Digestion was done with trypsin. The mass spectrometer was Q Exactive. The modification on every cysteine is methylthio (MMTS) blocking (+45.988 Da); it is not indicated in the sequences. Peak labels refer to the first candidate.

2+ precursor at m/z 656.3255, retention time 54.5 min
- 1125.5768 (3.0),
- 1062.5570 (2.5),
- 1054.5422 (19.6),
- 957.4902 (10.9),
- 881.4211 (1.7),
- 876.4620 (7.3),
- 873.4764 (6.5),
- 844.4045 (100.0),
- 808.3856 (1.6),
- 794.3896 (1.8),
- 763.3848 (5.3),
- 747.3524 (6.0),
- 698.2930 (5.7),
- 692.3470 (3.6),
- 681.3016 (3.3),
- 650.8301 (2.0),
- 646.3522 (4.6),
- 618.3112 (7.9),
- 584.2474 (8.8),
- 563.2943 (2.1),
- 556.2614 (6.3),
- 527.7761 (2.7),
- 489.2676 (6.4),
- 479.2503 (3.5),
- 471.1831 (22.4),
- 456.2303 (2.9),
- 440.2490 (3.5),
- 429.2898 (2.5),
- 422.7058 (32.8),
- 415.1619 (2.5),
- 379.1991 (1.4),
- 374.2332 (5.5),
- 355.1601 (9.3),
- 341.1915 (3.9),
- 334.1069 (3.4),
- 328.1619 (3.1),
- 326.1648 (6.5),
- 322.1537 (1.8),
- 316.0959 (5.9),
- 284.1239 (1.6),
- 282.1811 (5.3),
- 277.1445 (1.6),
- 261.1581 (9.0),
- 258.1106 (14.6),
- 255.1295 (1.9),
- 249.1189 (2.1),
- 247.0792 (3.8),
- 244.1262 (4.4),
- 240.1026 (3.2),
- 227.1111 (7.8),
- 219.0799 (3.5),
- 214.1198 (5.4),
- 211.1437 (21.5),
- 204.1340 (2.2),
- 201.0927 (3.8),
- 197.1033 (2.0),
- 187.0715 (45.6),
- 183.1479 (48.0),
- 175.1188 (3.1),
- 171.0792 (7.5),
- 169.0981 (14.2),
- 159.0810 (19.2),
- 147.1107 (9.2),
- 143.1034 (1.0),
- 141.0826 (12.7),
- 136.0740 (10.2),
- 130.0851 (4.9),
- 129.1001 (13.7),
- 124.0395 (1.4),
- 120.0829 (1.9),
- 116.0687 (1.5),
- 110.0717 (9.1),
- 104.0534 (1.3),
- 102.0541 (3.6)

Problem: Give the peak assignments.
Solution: 102.05 -> imm E, 130.09 -> y1-NH3, 147.11 -> y1, 169.10 -> internal AP, 183.15 -> internal PL-CO, 187.07 -> b2, 211.14 -> internal PL, 240.10 -> b3-H2O, 244.13 -> y2-NH3, 258.11 -> b3, 261.16 -> y2, 282.18 -> internal APL, 355.16 -> b4, 422.71 -> y7(2+), 479.25 -> y8(2+), 489.27 -> y4, 527.78 -> y9(2+), 563.29 -> y10(2+), 618.31 -> y5, 747.35 -> y6, 844.40 -> y7, 957.49 -> y8, 1054.54 -> y9, 1125.58 -> y10

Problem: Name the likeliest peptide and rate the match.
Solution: GEAPLPEEDINK (confidence 99%)